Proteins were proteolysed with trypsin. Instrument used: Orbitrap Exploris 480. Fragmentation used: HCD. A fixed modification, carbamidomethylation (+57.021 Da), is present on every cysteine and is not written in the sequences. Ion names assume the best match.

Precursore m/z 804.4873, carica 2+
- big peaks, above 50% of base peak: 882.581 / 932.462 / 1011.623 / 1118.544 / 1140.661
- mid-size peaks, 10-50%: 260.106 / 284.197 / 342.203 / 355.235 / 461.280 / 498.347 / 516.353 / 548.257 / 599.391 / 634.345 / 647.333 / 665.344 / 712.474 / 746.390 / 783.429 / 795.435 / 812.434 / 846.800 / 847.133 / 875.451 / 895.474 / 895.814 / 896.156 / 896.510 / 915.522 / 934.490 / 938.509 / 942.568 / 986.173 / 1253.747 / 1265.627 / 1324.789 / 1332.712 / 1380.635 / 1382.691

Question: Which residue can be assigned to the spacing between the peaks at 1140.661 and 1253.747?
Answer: It works out to 113.086, which fits leucine or isoleucine (L/I) (residue mass 113.084).

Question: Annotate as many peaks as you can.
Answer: 498.347 [y4] | 599.391 [y5 +T] | 712.474 [y6 +I] | 882.581 [y8 +GL] | 1011.623 [y9 +E] | 1140.661 [y10 +E] | 1253.747 [y11 +L] | 1324.789 [y12 +A] | 284.197 [b3 +IAV] | 355.235 [b4 +A] | 783.429 [b8] | 896.510 [b9 +L]

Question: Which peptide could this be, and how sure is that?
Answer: IAVALEEGLITPILR
P(correct): 99%

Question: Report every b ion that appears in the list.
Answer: b3, b4, b8 and b9.

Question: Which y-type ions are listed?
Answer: y4, y5, y6, y8, y9, y10, y11 and y12.

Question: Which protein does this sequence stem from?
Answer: Acetyltransferase component of pyruvate dehydrogenase complex (pdhC, Q1D8Y6), residues 395 to 409.